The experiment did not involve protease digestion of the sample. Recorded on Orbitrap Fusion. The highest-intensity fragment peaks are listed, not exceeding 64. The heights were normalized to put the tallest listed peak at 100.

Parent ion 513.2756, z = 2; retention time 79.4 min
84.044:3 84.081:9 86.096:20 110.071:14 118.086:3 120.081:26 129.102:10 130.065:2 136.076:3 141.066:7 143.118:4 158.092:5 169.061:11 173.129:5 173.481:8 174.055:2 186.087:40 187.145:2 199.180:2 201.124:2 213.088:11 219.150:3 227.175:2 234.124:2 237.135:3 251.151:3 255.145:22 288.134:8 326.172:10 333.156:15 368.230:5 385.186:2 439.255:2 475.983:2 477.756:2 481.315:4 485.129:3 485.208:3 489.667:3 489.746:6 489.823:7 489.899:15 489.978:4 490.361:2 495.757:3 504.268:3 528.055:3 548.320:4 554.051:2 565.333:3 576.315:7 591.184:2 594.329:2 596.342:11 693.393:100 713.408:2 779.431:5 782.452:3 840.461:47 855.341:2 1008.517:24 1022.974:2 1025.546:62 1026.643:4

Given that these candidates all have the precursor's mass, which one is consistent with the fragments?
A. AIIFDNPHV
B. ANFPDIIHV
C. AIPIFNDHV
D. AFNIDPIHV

B fits best. The matched b and y ions number 3 for A, 10 for B, 3 for C and 6 for D.

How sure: 0.99
Peak annotations: 118.086 = y1 +V, 255.145 = y2 +H, 368.230 = y3 +I, 481.315 = y4 +I, 596.342 = y5 +D, 693.393 = y6 +P, 840.461 = y7 +F, 477.756 = y8(2+) +N, 186.087 = b2 +AN, 333.156 = b3 +F, 237.135 = y2-H2O, 169.061 = b2-NH3, 158.092 = a2, 504.268 = precursor-H2O(2+), 1025.546 = precursor, 199.180 = II-CO internal, 213.088 = PD internal, 227.175 = II internal, 251.151 = IH internal, 326.172 = PDI internal, 439.255 = PDII internal, 576.315 = PDIIH internal, 86.096 = L/I immonium, 110.071 = H immonium, 120.081 = F immonium